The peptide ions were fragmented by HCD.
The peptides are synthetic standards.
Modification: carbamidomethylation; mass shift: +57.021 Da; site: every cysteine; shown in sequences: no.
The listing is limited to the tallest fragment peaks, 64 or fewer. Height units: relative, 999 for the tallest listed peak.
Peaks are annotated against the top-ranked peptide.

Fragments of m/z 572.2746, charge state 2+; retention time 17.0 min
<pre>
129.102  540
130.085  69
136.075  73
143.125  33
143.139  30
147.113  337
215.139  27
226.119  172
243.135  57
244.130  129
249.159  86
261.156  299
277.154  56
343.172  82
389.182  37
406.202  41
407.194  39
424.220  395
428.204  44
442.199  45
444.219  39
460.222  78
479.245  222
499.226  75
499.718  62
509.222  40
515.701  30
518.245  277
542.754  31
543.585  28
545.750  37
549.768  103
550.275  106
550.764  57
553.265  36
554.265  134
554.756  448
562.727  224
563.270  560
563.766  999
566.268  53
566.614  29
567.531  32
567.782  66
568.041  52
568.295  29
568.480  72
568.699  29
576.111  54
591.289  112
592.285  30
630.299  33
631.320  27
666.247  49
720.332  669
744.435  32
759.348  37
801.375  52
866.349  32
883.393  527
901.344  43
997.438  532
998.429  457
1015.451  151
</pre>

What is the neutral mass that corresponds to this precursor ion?
Neutral mass = 2 × (m/z − 1.00728) = 1142.535 Da.

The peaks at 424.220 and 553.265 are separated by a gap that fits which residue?
gap=129.045; residue=glutamate (E); residue mass=129.043

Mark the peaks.
147.113 [y(1) +K] | 261.156 [y(2) +N] | 424.220 [y(3) +Y] | 553.265 [y(4) +E] | 801.375 [y(6) +TF] | 479.245 [y(7)(2+) +R] | 343.172 [b(3) +GER] | 444.219 [b(4) +T] | 591.289 [b(5) +F] | 720.332 [b(6) +E] | 883.393 [b(7) +Y] | 442.199 [b(7)(2+)] | 997.438 [b(8) +N] | 499.226 [b(8)(2+)] | 129.102 [y(1)-18] | 130.085 [y(1)-17] | 244.130 [y(2)-17] | 407.194 [y(3)-17] | 563.270 [precursor-18(2+)] | 563.766 [precursor-17(2+)] | 136.075 [imm Y]

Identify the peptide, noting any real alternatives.
GERTFEYNK
Estimated probability: 99%

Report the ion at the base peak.
Assignment for m/z 563.766: precursor-17(2+), i.e. the whole peptide after loss of ammonia.

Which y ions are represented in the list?
y1, y2, y3, y4, y6 and y7.